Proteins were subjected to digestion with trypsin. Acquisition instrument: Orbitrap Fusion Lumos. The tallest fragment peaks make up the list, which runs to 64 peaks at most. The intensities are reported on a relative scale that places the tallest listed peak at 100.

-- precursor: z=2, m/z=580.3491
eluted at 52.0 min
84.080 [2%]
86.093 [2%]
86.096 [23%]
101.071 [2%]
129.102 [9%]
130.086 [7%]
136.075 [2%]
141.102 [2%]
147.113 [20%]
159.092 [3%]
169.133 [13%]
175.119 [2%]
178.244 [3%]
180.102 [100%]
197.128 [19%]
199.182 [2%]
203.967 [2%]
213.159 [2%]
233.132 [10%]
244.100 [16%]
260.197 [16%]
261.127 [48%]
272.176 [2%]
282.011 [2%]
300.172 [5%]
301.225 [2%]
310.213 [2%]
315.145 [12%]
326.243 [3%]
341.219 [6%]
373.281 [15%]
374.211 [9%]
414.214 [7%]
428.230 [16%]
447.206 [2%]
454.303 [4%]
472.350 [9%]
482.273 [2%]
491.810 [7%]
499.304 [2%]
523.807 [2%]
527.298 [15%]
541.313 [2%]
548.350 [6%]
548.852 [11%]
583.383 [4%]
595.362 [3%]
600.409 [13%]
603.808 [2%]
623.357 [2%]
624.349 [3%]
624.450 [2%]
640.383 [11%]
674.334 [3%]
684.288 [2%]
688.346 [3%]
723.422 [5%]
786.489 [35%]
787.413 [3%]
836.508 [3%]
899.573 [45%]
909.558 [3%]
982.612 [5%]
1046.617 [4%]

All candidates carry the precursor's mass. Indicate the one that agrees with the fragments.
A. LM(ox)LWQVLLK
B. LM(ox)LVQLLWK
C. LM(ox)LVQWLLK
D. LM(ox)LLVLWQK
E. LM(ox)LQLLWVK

Choice A, LM(ox)LWQVLLK. Ion matches (b and y): 13 for A, 7 for B, 10 for C, 7 for D and 7 for E.

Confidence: confident, 99%
What each peak is:
  84.080 immonium K-NH3
  86.096 immonium L/I
  101.071 immonium Q
  129.102 y1-H2O
  130.086 y1-NH3
  147.113 y1
  159.092 immonium W
  197.128 b2-CH4SO
  213.159 int VL
  233.132 a2
  260.197 y2
  261.127 b2
  272.176 int LW-CO
  300.172 int LW
  310.213 b3-CH4SO
  315.145 int WQ
  326.243 int VLL
  341.219 int QVL
  373.281 y3
  374.211 b3
  414.214 int WQV
  428.230 int LWQ
  447.206 int M(ox)LW
  454.303 int QVLL
  472.350 y4
  491.810 y8-CH4SO²⁺
  523.807 y8²⁺
  527.298 int LWQV
  548.350 p-CH4SO²⁺
  583.383 y5-NH3
  600.409 y5
  624.349 b5-CH4SO
  688.346 b5
  723.422 b6-CH4SO
  786.489 y6
  787.413 b6
  836.508 b7-CH4SO
  899.573 y7
  982.612 y8-CH4SO
  1046.617 y8